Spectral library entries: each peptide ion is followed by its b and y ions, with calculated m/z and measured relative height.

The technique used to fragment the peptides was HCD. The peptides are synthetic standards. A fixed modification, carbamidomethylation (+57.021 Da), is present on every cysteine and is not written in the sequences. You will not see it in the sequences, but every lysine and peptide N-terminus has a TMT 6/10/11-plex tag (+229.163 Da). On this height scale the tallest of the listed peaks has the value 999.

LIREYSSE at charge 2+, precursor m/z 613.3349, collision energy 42
148.06  782 y1
235.09  849 y2
322.12  100 y3
343.25  999 b1
371.24  383 b4²⁺
452.78  100 b5²⁺
456.34  782 b2
496.29  166 b6²⁺
539.81  216 b7²⁺
612.44  50 b3
741.48  50 b4
770.33  133 y6
883.42  283 y7

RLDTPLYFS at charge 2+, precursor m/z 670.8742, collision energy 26
253.12  180 y2
358.22  30 b4²⁺
406.75  20 b5²⁺
416.18  30 y3
463.29  250 b6²⁺
544.82  999 b7²⁺
614.38  270 b3
618.35  879 b8²⁺
626.32  60 y5
715.43  80 b4
727.37  120 y6
925.57  210 b6
1088.63  290 b7

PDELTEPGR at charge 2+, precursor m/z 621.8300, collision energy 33
175.12  230 y1
329.19  999 y3
442.25  330 b2
458.24  30 y4
559.28  30 y5
571.29  130 b3
672.37  90 y6
684.38  90 b4
785.42  90 b5
801.41  190 y7
914.47  440 b6
916.44  20 y8
1068.54  60 b8